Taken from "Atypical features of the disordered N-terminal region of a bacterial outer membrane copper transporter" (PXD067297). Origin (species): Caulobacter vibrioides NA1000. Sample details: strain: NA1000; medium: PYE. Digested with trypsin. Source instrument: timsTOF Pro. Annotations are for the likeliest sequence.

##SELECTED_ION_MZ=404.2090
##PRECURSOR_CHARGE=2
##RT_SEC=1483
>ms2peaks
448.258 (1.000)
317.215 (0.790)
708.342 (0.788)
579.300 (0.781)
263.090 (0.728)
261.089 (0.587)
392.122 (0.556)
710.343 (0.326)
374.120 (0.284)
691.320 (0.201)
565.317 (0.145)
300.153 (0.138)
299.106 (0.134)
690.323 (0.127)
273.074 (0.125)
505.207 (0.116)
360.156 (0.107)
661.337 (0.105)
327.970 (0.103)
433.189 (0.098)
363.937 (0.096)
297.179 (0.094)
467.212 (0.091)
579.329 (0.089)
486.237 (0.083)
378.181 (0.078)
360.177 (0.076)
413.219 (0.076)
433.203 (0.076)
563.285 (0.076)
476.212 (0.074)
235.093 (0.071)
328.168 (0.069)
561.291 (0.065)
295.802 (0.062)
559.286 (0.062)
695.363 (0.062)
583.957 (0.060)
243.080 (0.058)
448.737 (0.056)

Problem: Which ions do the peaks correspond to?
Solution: 235.09 int(MM-CO), 243.08 int(EM-H2O), 261.09 int(EM), 263.09 int(MM), 317.22 y3, 360.16 b3, 448.26 y4, 579.30 y5, 690.32 y6-H2O, 691.32 y6-NH3, 708.34 y6

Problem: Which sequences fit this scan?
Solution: VEMMIGK
Probability: 98%

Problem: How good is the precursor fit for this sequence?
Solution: From the calculated m/z, 404.2088, an error of +0.5 ppm follows.

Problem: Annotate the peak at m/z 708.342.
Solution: What appears at m/z 708.342 is y6, namely the last 6 residues (EMMIGK), charge 1+.

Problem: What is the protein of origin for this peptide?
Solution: Parvulin-like PPIase (CCNA_03163, A0A0H3CAX1), residues 278 to 284.